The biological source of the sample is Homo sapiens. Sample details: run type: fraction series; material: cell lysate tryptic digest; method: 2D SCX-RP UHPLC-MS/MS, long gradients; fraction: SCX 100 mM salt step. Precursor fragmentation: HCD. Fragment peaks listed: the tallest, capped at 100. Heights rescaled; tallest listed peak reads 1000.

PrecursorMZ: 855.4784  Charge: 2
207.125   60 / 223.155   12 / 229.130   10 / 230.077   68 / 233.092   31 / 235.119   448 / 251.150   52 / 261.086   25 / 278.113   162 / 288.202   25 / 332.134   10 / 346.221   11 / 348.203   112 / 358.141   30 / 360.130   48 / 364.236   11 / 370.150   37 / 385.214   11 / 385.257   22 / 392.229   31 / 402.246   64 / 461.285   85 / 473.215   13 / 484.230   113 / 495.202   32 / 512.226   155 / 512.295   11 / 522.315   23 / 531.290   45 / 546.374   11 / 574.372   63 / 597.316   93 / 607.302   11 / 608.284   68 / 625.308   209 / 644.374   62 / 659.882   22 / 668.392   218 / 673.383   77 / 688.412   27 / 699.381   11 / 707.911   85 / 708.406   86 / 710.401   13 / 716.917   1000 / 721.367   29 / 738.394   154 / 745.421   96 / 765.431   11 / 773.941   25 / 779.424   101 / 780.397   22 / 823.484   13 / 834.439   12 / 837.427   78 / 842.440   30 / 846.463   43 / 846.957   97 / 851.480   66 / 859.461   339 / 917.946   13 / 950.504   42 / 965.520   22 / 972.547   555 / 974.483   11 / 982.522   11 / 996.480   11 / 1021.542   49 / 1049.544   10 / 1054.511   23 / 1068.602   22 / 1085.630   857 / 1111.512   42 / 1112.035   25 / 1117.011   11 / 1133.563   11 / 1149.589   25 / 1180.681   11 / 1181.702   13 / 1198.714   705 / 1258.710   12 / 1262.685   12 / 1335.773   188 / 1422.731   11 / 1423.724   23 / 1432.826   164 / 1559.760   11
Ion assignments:
| m/z | ion |
|---|---|
| 207.125 | int. PH-CO |
| 223.155 | int. HL-CO |
| 235.119 | int. PH |
| 251.150 | int. HL |
| 261.086 | b2-NH3 |
| 278.113 | b2 |
| 288.202 | y2 |
| 348.203 | int. PHL |
| 358.141 | b3-NH3 |
| 364.236 | int. HLL |
| 402.246 | y3 |
| 461.285 | int. PHLL |
| 484.230 | a4 |
| 495.202 | b4-NH3 |
| 512.226 | b4 |
| 531.290 | y4 |
| 574.372 | int. PHLLL |
| 597.316 | a5 |
| 607.302 | b5-H2O |
| 608.284 | b5-NH3 |
| 625.308 | b5 |
| 644.374 | y5 |
| 659.882 | y11-NH3++ |
| 668.392 | y11++ |
| 688.412 | int. PHLLLN |
| 707.911 | y12-H2O++ |
| 708.406 | y12-NH3++ |
| 710.401 | a6 |
| 716.917 | y12++ |
| 721.367 | b6-NH3 |
| 738.394 | b6 |
| 745.421 | y6 |
| 765.431 | y13-NH3++ |
| 773.941 | y13++ |
| 823.484 | a7 |
| 842.440 | y7-NH3 |
| 846.463 | precursor-H2O++ |
| 846.957 | precursor-NH3++ |
| 851.480 | b7 |
| 859.461 | y7 |
| 965.520 | b8 |
| 972.547 | y8 |
| 1049.544 | b9-NH3 |
| 1068.602 | y9-NH3 |
| 1085.630 | y9 |
| 1198.714 | y10 |
| 1335.773 | y11 |
| 1422.731 | b12 |
| 1432.826 | y12 |
Putative peptide: YNPHLLLNTLENLR
P(correct): 0.99
Elemental formula: C77H124N22O22
Error: +9.5 ppm
Protein match: Importin-7 (IPO7, O95373)
Position in protein: 792-805
Protein's organism: Homo sapiens
Measured neutral mass: 1708.942 Da